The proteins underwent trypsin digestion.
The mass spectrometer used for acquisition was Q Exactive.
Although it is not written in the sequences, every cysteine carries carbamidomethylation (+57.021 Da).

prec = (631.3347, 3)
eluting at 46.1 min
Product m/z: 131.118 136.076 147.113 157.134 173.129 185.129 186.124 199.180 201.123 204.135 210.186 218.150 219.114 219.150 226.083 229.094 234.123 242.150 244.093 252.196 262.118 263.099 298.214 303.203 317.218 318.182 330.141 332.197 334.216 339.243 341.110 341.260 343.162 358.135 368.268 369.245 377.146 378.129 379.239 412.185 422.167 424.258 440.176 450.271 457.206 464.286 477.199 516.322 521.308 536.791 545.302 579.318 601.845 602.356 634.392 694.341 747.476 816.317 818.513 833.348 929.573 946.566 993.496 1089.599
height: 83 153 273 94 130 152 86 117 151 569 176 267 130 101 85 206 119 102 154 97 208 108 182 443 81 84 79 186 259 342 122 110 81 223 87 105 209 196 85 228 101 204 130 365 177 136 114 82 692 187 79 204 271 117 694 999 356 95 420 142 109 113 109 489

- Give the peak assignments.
  147.113 y1 +K; 204.135 y2 +G; 303.203 y3 +V; 450.271 y4 +F; 521.308 y5 +A; 634.392 y6 +I; 747.476 y7 +L; 818.513 y8 +A; 946.566 y9 +Q; 229.094 b3 +GGN; 358.135 b4 +E; 457.206 b5 +V; 833.348 b8 +NFD; 186.124 y2-H2O; 341.110 b4-NH3; 440.176 b5-NH3; 816.317 b8-NH3; 330.141 a4; 298.214 int ALI; 318.182 int AFV; 332.197 int IAF; 343.162 int NEV; 377.146 int NFD

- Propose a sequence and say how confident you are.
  {"GGNEVNFDLQALIAFVGK": "high"}

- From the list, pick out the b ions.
  b3, b4, b5 and b8.

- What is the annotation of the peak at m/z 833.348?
  mz=833.348; ion=b8; description=the first 8 residues (GGNEVNFD), charge 1+

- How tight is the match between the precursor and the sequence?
  Computed m/z 631.3353, giving -0.9 ppm error.

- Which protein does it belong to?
  Uncharacterized protein (M513_03912, A0A085N8Y7), residues 484 to 501.